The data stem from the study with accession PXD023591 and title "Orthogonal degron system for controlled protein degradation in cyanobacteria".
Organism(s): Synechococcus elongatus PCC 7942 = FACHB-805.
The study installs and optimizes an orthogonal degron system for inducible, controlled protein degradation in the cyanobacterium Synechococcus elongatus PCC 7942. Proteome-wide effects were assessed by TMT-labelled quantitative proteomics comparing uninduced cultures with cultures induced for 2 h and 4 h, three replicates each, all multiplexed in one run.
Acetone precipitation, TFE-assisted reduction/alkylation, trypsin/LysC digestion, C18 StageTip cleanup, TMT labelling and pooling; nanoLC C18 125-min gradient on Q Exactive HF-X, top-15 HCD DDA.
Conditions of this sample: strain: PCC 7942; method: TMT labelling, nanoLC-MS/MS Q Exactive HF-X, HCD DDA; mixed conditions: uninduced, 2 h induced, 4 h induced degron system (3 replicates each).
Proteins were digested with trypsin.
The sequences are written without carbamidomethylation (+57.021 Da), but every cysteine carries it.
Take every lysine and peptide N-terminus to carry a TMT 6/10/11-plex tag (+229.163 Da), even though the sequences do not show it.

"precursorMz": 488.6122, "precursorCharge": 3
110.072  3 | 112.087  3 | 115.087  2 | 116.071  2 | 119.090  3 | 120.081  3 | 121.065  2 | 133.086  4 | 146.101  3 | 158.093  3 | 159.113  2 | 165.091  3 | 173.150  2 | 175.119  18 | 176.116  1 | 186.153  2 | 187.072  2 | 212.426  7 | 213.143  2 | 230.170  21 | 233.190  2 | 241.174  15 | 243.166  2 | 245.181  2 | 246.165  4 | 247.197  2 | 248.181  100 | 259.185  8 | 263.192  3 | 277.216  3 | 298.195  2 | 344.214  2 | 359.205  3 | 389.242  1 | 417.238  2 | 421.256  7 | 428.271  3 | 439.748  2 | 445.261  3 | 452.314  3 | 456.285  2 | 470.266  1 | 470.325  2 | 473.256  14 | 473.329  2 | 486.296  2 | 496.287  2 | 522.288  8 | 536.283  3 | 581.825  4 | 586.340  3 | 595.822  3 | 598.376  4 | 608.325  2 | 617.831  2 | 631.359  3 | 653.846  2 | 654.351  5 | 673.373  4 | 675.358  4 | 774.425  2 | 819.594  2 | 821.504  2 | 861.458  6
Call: GGEISVRDFVR
Probability correct: 0.99
Modified residues: only the fixed ones | Matched intensity: 33% | Cleavages seen: 8 of 10 | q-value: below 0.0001 | Precursor neutral mass: 1462.815 Da | Order not fixed by the main ion series: G1-G2, V6-R7
What each peak is: immonium R-NH3 112.087 | immonium F 120.081 | y1-NH3 158.093 | y1 175.119 | intact tag 230.170 | b2 344.214 | y3 421.256 | y7++ 439.748 | a3 445.261 | b3 473.256 | y8++ 496.287 | b8++ 522.288 | y4 536.283 | b4 586.340 | b9++ 595.822 | b5 673.373 | y5-NH3 675.358 | y6-NH3 774.425 | y7-NH3 861.458